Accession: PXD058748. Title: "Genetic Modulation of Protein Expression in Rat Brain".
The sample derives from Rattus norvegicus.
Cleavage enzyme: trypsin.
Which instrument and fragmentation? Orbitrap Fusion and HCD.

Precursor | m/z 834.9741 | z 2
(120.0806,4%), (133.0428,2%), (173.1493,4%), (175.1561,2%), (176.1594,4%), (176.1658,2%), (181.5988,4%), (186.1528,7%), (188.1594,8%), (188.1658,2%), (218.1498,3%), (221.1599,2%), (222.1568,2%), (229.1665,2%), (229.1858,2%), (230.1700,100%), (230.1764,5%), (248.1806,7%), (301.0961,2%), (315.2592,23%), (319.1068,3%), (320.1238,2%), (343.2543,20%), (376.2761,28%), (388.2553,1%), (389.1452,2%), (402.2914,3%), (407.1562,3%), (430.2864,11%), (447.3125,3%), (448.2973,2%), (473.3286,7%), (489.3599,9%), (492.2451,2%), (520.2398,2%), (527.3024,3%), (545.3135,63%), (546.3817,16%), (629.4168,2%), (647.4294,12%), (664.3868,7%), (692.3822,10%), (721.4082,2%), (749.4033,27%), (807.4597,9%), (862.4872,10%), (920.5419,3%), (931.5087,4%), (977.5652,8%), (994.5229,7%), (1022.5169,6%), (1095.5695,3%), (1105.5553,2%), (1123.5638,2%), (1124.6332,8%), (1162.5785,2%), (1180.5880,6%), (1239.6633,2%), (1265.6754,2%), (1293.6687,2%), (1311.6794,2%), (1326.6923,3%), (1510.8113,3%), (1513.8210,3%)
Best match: [TMT6plex]-LSDFGLC[Carbamidomethyl]TGLK[TMT6plex] (0.99)
Error: +0.9 ppm | Share of listed intensity explained: 83% | Bonds covered: 10 of 10
Peaks accounted for:
(120.0806,4%) "imm F", (133.0428,2%) "imm C(cam)", (173.1493,4%) "n/a", (175.1561,2%) "n/a", (176.1594,4%) "n/a", (176.1658,2%) "n/a", (181.5988,4%) "n/a", (186.1528,7%) "n/a", (188.1594,8%) "n/a", (188.1658,2%) "n/a", (218.1498,3%) "n/a", (221.1599,2%) "n/a", (222.1568,2%) "n/a", (229.1665,2%) "n/a", (229.1858,2%) "n/a", (230.1700,100%) "cleaved tag", (230.1764,5%) "n/a", (248.1806,7%) "n/a", (301.0961,2%) "int(C[Carbamidomethyl]TG-H2O)", (315.2592,23%) "a1", (319.1068,3%) "int(C[Carbamidomethyl]TG)", (320.1238,2%) "int(DFG)", (343.2543,20%) "b1", (376.2761,28%) "y1", (388.2553,1%) "n/a", (389.1452,2%) "n/a", (402.2914,3%) "a2", (407.1562,3%) "int(SDFG)", (430.2864,11%) "b2", (447.3125,3%) "n/a", (448.2973,2%) "n/a", (473.3286,7%) "n/a", (489.3599,9%) "y2", (492.2451,2%) "n/a", (520.2398,2%) "n/a", (527.3024,3%) "b3-H2O", (545.3135,63%) "b3", (546.3817,16%) "y3", (629.4168,2%) "y4-H2O", (647.4294,12%) "y4", (664.3868,7%) "a4", (692.3822,10%) "b4", (721.4082,2%) "a5", (749.4033,27%) "b5", (807.4597,9%) "y5", (862.4872,10%) "b6", (920.5419,3%) "y6", (931.5087,4%) "n/a", (977.5652,8%) "y7", (994.5229,7%) "a7", (1022.5169,6%) "b7", (1095.5695,3%) "a8", (1105.5553,2%) "b8-H2O", (1123.5638,2%) "b8", (1124.6332,8%) "y8", (1162.5785,2%) "b9-H2O", (1180.5880,6%) "b9", (1239.6633,2%) "y9", (1265.6754,2%) "a10", (1293.6687,2%) "b10", (1311.6794,2%) "n/a", (1326.6923,3%) "y10", (1510.8113,3%) "n/a", (1513.8210,3%) "n/a"